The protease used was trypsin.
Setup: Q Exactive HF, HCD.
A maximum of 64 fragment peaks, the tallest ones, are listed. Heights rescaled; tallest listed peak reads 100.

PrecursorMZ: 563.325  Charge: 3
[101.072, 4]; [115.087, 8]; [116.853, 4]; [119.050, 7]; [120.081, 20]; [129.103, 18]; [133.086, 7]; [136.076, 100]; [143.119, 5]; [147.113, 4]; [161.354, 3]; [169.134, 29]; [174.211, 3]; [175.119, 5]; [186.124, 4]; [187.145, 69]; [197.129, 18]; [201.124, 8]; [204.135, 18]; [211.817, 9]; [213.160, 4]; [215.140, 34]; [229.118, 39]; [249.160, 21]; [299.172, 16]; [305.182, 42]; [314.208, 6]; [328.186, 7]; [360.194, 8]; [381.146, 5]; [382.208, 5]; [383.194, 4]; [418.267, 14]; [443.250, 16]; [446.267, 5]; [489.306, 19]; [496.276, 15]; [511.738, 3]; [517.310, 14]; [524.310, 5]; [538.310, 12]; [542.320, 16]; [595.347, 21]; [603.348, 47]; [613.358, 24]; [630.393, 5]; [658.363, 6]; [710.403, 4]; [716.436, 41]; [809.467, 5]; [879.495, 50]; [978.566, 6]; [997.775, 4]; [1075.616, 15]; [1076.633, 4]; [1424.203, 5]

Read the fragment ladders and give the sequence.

Converting the precursor at m/z 563.325 (3+) to neutral mass gives 1686.953 Da.

Take water plus a proton (19.018) as the start and read the y series from the C-terminus:
y1 147.113: +128.095 = K
y2 204.135: +57.022 = G
y3 305.182: +101.047 = T
y4 418.267: +113.085 = L/I
y5 489.306: +71.039 = A
y6 603.348: +114.042 = N
y7 716.436: +113.088 = L/I
y8 879.495: +163.059 = Y
y9 978.566: +99.071 = V
y10 1075.616: +97.050 = P
Last y -> MH+ (whole peptide): 612.34 = residues not identified by this step

From a start of one proton (1.007), the b ions read from the N-terminal end:
b2 215.140: +214.133 = a gap that could be L/I + T
b3 314.208: +99.068 = V
b4 443.250: +129.042 = E
b5 542.320: +99.070 = V
b6 613.358: +71.038 = A
b7 710.403: +97.045 = P

Sequence with mass gaps: [gap 214.133]VEVAPVYLNALTGK. Mass does not tell L from I, so L stands for either.

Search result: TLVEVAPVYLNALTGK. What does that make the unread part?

- TL: calculated 214.132, observed 214.133
Calculated mass 1686.956 Da; observed 1686.953 Da.

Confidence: almost certain
Peak assignments:
m/z 147.11: y1 +K
m/z 204.14: y2 +G
m/z 305.18: y3 +T
m/z 418.27: y4 +L
m/z 489.31: y5 +A
m/z 603.35: y6 +N
m/z 716.44: y7 +L
m/z 879.50: y8 +Y
m/z 978.57: y9 +V
m/z 1075.62: y10 +P
m/z 538.31: y10++
m/z 215.14: b2 +TL
m/z 314.21: b3 +V
m/z 443.25: b4 +E
m/z 542.32: b5 +V
m/z 613.36: b6 +A
m/z 710.40: b7 +P
m/z 129.10: y1-H2O
m/z 186.12: y2-H2O
m/z 201.12: y4-NH3++
m/z 197.13: b2-H2O
m/z 524.31: b5-H2O
m/z 595.35: b6-H2O
m/z 187.15: a2
m/z 213.16: int. LV
m/z 229.12: int. VE
m/z 299.17: int. LNA
m/z 328.19: int. VEV
m/z 360.19: int. PVY
m/z 136.08: immonium Y